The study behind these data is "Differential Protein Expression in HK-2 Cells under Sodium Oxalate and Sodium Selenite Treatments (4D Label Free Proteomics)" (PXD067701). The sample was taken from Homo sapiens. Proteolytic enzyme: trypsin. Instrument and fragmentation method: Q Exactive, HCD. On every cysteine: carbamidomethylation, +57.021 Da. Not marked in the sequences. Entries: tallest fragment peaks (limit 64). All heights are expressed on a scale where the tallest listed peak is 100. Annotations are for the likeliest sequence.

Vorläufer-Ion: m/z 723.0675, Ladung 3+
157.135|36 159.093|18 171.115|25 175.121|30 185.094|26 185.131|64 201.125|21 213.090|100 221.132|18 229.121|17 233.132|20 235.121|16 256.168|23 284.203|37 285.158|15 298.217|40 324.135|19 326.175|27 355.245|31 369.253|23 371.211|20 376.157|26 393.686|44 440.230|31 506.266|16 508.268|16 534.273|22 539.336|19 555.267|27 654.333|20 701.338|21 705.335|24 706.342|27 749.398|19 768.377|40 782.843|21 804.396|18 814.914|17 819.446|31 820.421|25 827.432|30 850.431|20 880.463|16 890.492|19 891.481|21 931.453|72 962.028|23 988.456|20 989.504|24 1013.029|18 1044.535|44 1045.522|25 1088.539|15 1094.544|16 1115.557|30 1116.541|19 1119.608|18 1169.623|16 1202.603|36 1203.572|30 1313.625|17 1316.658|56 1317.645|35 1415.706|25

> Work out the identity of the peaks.
931.453 = y8, 185.131 = b2, 1316.658 = y12, 1044.535 = y9, 768.377 = y7, 298.217 = b3, 1202.603 = y11, 157.135 = a2, 440.230 = y4, 175.121 = y1, 1115.557 = y10, 555.267 = y5, 1415.706 = y13, 256.168 = int(ALA), 369.253 = b4, 850.431 = y17^2+, 654.333 = y6, 814.914 = y16^2+, 285.158 = int(VAGG)

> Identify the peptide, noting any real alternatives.
- LALAVAGGVVNSALYNVDAGHR	0.99

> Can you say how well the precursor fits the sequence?
The mass error is +12.0 ppm, as the calculated m/z is 723.0588.

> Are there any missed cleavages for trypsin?
No, none.